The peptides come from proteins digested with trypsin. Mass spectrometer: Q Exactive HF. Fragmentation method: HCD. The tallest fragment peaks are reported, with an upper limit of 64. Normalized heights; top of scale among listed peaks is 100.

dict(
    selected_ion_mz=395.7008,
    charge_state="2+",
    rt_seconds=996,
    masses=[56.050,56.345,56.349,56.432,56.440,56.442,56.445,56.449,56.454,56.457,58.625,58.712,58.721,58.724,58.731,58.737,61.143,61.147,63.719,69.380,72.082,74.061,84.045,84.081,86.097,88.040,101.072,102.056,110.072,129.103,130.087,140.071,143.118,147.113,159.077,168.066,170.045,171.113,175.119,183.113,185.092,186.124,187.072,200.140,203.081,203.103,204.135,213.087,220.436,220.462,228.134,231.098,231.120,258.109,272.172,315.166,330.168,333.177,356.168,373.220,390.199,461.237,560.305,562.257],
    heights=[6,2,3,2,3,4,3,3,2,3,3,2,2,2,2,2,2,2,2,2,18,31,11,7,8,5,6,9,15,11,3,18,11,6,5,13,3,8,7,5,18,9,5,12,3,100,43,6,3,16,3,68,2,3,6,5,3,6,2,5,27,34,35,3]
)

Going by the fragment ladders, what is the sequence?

The precursor, m/z 395.7008 with charge state 2+, has neutral mass 789.387 Da.

y series, C-terminal end first, starting from the mass of water plus a proton (19.018):
y1 147.113: +128.095 = K
y2 204.135: +57.022 = G
y3 333.177: +129.042 = E
y4 390.199: +57.022 = G
y5 461.237: +71.038 = A
y6 560.305: +99.068 = V
MH+ - last y ion: 230.09 = a gap that could be E + T, or M + V

b series (read from the N-terminus; start 1.007, a proton):
b2 231.098: +230.091 = a gap that could be E + T, or M + V
b3 330.168: +99.070 = V

Sequence with mass gaps: <gap 230.091>VAGEGK.

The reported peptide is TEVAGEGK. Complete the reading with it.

TE weighs 230.090, for the gap of 230.091.
Whole peptide: calculated 789.387 Da, measured 789.387.

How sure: 0.99
Fragment ions: 72.082: immonium V, 74.061: a1, 84.045: immonium E-H2O, 84.081: immonium K-NH3, 102.056: immonium E, 129.103: y1-H2O, 130.087: y1-NH3, 143.118: VA-CO internal, 147.113: y1, 159.077: GE-CO internal, 171.113: VA internal, 186.124: y2-H2O, 187.072: GE internal, 203.103: a2, 204.135: y2, 213.087: b2-H2O, 228.134: VAG internal, 231.098: b2, 231.120: y5(2+), 258.109: AGE internal, 315.166: y3-H2O, 330.168: b3, 333.177: y3, 390.199: y4, 461.237: y5, 560.305: y6